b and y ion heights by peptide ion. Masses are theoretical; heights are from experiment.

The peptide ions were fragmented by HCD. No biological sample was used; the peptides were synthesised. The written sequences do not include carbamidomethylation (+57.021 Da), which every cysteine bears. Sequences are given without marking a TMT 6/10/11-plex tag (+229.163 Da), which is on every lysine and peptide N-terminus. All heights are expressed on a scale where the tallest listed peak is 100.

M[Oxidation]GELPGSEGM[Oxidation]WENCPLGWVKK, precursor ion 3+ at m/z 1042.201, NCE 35
```
[1285.840,100%] y7
[643.423,89%] y7^2+
[676.354,79%] b4
[1075.703,59%] y5
[376.276,48%] y1
[733.534,46%] y2
[563.270,38%] b3
[832.602,36%] y3
[723.439,33%] y8^2+
[538.355,32%] y5^2+
[1018.681,24%] y4
[780.460,22%] y9^2+
[938.021,19%] y11^2+
[1445.870,19%] y8
[1046.503,17%] b8
[1225.124,16%] y17^2+
[1250.559,16%] b10
[1559.913,14%] y9
[1188.787,13%] y6
[844.982,11%] y10^2+
[1103.524,11%] b9
[367.270,10%] y2^2+
[377.206,10%] b1
[416.805,10%] y3^2+
[509.844,10%] y4^2+
[830.428,8%] b6
[917.460,8%] b7
[1688.956,5%] y10
[434.227,3%] b2
[594.897,3%] y6^2+
[1011.539,3%] y12^2+
[1040.050,3%] y13^2+
```

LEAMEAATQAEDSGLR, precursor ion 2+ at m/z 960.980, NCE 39
```
[432.257,100%] y4
[472.297,52%] b2
[803.417,34%] b5
[343.254,33%] b1
[543.334,33%] b3
[175.119,28%] y1
[874.454,23%] b6
[674.374,22%] b4
[945.491,20%] b7
[1118.544,17%] y11
[547.283,15%] y5
[1449.664,14%] y14
[1047.506,11%] y10
[1578.706,10%] y15
[1247.586,9%] y12
[1378.627,9%] y13
[976.469,8%] y9
[1046.539,8%] b8
[345.224,6%] y3
[747.363,6%] y7
[1489.704,5%] b12
[1174.598,4%] b9
[288.203,3%] y2
[676.326,3%] y6
[1245.635,3%] b10
[1374.677,2%] b11
```

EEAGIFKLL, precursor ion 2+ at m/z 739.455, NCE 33
```
[617.366,100%] b7^2+
[673.908,95%] b8^2+
[488.255,45%] b2
[359.213,43%] b1
[729.398,35%] b5
[749.512,32%] y4
[559.292,25%] b3
[602.444,21%] y3
[919.618,21%] y6
[616.314,20%] b4
[990.655,20%] y7
[1119.698,18%] y8
[876.466,16%] b6
[862.596,6%] y5
```

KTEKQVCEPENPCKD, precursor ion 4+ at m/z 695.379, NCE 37
```
[748.386,100%] y4
[564.330,92%] b8^3+
[374.697,58%] y4^2+
[491.303,48%] y2
[651.333,44%] y3
[845.992,42%] b8^2+
[639.695,38%] b10^3+
[596.681,37%] b9^3+
[521.316,34%] b7^3+
[677.710,26%] b11^3+
[651.921,20%] b5^2+
[701.455,18%] b6^2+
[781.471,16%] b7^2+
[862.429,15%] y5
[959.040,13%] b10^2+
[1016.061,13%] b11^2+
[434.950,12%] b5^3+
[467.973,12%] b6^3+
[587.892,7%] b4^2+
[1088.524,7%] y7
[294.218,5%] b1^2+
[409.263,5%] b3^2+
[326.170,3%] y3^2+
[431.718,3%] y5^2+
[544.766,3%] y7^2+
[587.428,3%] b1
[817.518,3%] b3
[894.518,3%] b9^2+
[991.472,3%] y6
[344.742,2%] b2^2+
[392.264,2%] b4^3+
[688.476,2%] b2
```

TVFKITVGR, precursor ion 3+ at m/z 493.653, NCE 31
```
[574.876,100%] b6^2+
[652.921,63%] b8^2+
[467.810,44%] b4^2+
[175.119,43%] y1
[624.410,43%] b7^2+
[524.352,33%] b5^2+
[525.337,24%] y7^2+
[331.209,12%] y3
[430.286,9%] b2
[545.341,8%] y5
[432.257,6%] y4
[451.803,5%] y6^2+
[577.355,5%] b3
[232.140,4%] y2
```

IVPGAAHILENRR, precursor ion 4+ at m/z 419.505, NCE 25
```
[568.818,100%] y10^2+
[442.323,98%] b2
[411.899,91%] y11^3+
[469.270,74%] y7^2+
[617.344,65%] y11^2+
[343.254,57%] b1
[504.789,51%] y8^2+
[223.135,46%] y3^2+
[400.741,46%] y6^2+
[313.182,39%] y7^3+
[596.397,39%] b4
[540.307,32%] y9^2+
[667.434,28%] b5
[336.861,24%] y8^3+
[738.471,23%] b6
[438.269,16%] b7^2+
[615.874,14%] b10^2+
[344.198,13%] y5^2+
[360.540,12%] y9^3+
[175.119,8%] y1
[494.811,6%] b8^2+
[551.353,4%] b9^2+
[445.263,3%] y3
[500.966,2%] b12^3+
[574.306,2%] y4
[666.878,2%] y12^2+
[687.390,2%] y5
[379.548,1%] y10^3+
[800.474,1%] y6
```

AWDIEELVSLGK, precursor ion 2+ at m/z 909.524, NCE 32
```
[602.314,100%] b3
[633.413,64%] y4
[433.297,54%] y2
[301.207,43%] b1
[1216.735,43%] y9
[1086.567,40%] b7
[973.483,37%] b6
[1185.635,35%] b8
[732.482,33%] y5
[1103.651,27%] y8
[715.398,25%] b4
[844.440,25%] b5
[376.276,24%] y1
[546.381,21%] y3
[487.287,18%] b2
[1331.762,16%] y10
[1517.841,15%] y11
[1272.667,13%] b9
[974.608,12%] y7
[1442.773,6%] b11
[1385.751,3%] b10
```

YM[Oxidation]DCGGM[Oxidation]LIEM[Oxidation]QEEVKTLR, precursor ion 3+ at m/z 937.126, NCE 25
```
[1078.042,100%] y16^2+
[655.296,91%] b3
[175.119,42%] y1
[423.292,42%] y5^2+
[689.882,39%] y9^2+
[487.813,30%] y6^2+
[1318.130,30%] b18^2+
[393.234,21%] b1
[1302.573,21%] b9
[389.251,18%] y3
[754.403,18%] y10^2+
[1209.073,18%] y18^2+
[867.487,15%] y12^2+
[1076.405,15%] b7
[1189.489,15%] b8
[1211.064,15%] b16^2+
[1103.662,12%] y7
[1431.616,12%] b10
[1507.799,12%] y10
[540.269,9%] b2
[616.364,9%] y8^2+
[746.509,9%] y4
[974.620,9%] y6
[1135.555,9%] y17^2+
[1378.756,9%] y9
[288.203,6%] y2
[810.945,6%] y11^2+
[845.577,6%] y5
```

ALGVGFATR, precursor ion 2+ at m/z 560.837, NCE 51
```
[471.313,100%] b3
[175.119,74%] y1
[301.207,70%] b1
[627.403,70%] b5
[414.291,37%] b2
[570.381,37%] b4
[276.167,9%] y2
[347.204,9%] y3
[551.294,7%] y5
[707.383,7%] y7
[774.471,6%] b6
[820.468,4%] y8
[494.272,3%] y4
[650.362,2%] y6
```